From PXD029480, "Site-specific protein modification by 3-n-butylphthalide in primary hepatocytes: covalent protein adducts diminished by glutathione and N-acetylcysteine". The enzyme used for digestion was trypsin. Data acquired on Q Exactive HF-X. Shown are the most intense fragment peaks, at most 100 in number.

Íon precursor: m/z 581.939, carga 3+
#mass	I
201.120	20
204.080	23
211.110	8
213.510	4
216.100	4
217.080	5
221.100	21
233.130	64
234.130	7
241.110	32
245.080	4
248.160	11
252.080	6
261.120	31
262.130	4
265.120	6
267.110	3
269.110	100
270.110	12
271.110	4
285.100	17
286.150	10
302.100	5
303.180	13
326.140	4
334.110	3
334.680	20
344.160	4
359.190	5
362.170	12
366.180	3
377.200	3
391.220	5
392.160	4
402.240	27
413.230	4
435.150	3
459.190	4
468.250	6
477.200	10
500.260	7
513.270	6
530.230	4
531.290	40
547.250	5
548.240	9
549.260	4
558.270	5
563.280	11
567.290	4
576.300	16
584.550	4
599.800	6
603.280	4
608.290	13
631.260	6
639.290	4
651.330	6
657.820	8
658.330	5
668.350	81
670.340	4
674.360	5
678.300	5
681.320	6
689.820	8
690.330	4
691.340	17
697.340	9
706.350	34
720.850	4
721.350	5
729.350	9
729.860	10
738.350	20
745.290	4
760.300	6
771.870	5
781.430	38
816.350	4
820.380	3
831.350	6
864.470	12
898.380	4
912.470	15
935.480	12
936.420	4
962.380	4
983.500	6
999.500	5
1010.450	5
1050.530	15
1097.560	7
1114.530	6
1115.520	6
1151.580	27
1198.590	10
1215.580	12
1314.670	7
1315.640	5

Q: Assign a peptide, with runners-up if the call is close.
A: {"HMPYTDAM(+15.99)IHEVQR": "confident"}

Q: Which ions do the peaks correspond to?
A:
m/z 269.110: b2
m/z 668.350: y5
m/z 531.290: y4
m/z 781.430: y6
m/z 706.350: y12-CH4SO++
m/z 241.110: a2
m/z 1151.580: y10-CH4SO
m/z 402.240: y3
m/z 334.680: y5++
m/z 738.350: y12++
m/z 1050.530: y9-CH4SO
m/z 608.290: y10++
m/z 303.180: y2
m/z 1215.580: y10
m/z 362.170: PYT internal
m/z 864.470: y7-CH4SO
m/z 286.150: y2-NH3
m/z 477.200: PYTD internal
m/z 729.350: y12-H2O++
m/z 548.240: PYTDA internal
m/z 689.820: y11++
m/z 500.260: y8++
m/z 513.270: y4-H2O
m/z 681.320: y11-NH3++
m/z 265.120: b4++
m/z 1114.530: y9
m/z 651.330: y5-NH3
m/z 999.500: y8
m/z 391.220: y6++
m/z 217.080: TD internal
m/z 816.350: b7
m/z 344.160: PYT-H2O internal
m/z 745.290: b6
m/z 549.260: y9-NH3++
m/z 267.110: HE internal
m/z 366.180: HEV internal
m/z 334.110: DAM(+15.99) internal

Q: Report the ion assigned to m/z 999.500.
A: m/z 999.500 is y8: the last 8 residues (AMIHEVQR), charge 1+.

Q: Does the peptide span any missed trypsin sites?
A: Zero missed sites.

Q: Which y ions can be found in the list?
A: y2, y3, y4, y5, y6, y8, y9, y10, y11 and y12.